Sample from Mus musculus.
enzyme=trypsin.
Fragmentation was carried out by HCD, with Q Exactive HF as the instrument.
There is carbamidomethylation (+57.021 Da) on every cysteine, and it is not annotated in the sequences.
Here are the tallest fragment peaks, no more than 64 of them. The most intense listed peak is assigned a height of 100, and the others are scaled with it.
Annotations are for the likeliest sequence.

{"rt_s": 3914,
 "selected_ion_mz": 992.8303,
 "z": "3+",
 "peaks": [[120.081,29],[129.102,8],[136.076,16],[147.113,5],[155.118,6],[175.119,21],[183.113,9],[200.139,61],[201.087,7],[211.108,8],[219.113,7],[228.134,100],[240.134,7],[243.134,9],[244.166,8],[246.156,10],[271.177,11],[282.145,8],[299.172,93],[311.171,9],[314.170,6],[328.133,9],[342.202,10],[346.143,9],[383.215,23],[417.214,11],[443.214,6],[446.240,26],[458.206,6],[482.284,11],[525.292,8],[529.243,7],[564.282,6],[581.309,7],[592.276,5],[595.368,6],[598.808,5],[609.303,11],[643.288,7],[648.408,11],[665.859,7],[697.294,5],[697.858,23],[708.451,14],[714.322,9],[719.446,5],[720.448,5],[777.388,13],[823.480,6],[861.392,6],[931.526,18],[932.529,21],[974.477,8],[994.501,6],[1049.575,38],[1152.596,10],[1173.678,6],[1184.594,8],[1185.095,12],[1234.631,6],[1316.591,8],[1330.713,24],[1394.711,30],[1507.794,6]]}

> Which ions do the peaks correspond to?
175.119 y1 +R
246.156 y2 +A
383.215 y3 +H
482.284 y4 +V
595.368 y5 +L
708.451 y6 +L
823.480 y7 +D
1049.575 y9 +PE
525.292 y9^2
598.808 y10^2 +M[Oxidation]
1394.711 y12 +PT
697.858 y12^2
1507.794 y13 +L
1184.594 y21^2
228.134 b2 +NL
299.172 b3 +A
446.240 b4 +F
609.303 b5 +Y
1330.713 y12-CH4SO
665.859 y12-CH4SO^2
1152.596 y21-CH4SO^2
211.108 b2-NH3
282.145 b3-NH3
592.276 b5-NH3
200.139 a2
271.177 a3
581.309 a5
219.113 internal AF
311.171 internal PVN
328.133 internal PTM[Oxidation]-H2O
346.143 internal PTM[Oxidation]
458.206 internal PVNM[Oxidation]
529.243 internal PVNM[Oxidation]A
643.288 internal PVNM[Oxidation]AN
120.081 imm F
136.076 imm Y
1185.095 y21^2 13C

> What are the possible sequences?
NLAFYPVNM[Oxidation]ANAFLPTM[Oxidation]PEDLLVHAR
Certainty: 0.99
Probable second peptide in the scan: LLDLENIQIPDAPPPIPK, charge 2, m/z 992.06; its peaks: y1 147.113, y2 244.166, b3 342.202, y6 648.408, y7 719.446, y9 931.526